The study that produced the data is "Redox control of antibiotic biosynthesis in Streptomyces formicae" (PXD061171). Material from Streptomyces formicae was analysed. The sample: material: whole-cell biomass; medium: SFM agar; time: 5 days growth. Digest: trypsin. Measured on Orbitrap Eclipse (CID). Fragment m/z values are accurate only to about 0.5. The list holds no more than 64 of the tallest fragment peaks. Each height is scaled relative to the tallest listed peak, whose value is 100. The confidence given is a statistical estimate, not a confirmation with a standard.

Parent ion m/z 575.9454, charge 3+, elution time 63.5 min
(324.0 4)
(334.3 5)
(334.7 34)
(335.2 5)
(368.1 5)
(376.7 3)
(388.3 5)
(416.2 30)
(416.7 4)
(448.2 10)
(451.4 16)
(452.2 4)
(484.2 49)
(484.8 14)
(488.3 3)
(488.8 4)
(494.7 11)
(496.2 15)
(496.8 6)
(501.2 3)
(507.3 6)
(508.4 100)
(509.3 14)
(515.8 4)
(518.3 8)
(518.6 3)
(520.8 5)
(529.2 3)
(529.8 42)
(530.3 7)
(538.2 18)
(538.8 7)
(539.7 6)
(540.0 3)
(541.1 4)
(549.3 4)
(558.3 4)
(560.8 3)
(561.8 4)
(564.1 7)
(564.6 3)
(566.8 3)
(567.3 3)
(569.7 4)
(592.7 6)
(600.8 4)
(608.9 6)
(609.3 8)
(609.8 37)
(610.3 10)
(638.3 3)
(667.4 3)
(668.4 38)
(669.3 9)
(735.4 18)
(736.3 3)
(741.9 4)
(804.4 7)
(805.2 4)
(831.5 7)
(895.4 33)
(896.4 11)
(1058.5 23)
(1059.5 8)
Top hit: [TMTpro]-DWEC[Carbamidomethyl]YC[Carbamidomethyl]GK[TMTpro] (0.99)
PTMs: a TMTpro tag on the N-terminus, carbamidomethylation on C4, carbamidomethylation on C6 and a TMTpro tag on K8
Elemental formula: C63[13C]14H114N14[15N]4O22S2
Calculated mass: 1724.8148 Da
Error: -0.2 ppm
Explained intensity: 62%
Cleavages seen: 6 of 7
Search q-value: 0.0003
Source protein: DNA-directed RNA polymerase subunit beta' (rpoC, A0ABY3WDV2)
Protein positions: 57-64
Organism: Streptomyces formicae
Neutral mass: 1724.814 Da
Order not fixed by the main ion series: D1-W2
Ions assigned:
508.4: y2
529.8: b5^2
668.4: y3
609.8: b6^2
334.7: y3^2
895.4: b4
416.2: y4^2
1058.5: b5
735.4: b3
451.4: y1
496.2: y5^2
509.3: y2 M+1
896.4: b4 M+1
448.2: b4^2
669.3: y3 M+1
1059.5: b5 M+1
831.5: y4
452.2: y1 M+1
736.3: b3 M+1
638.3: b7^2
560.8: y6^2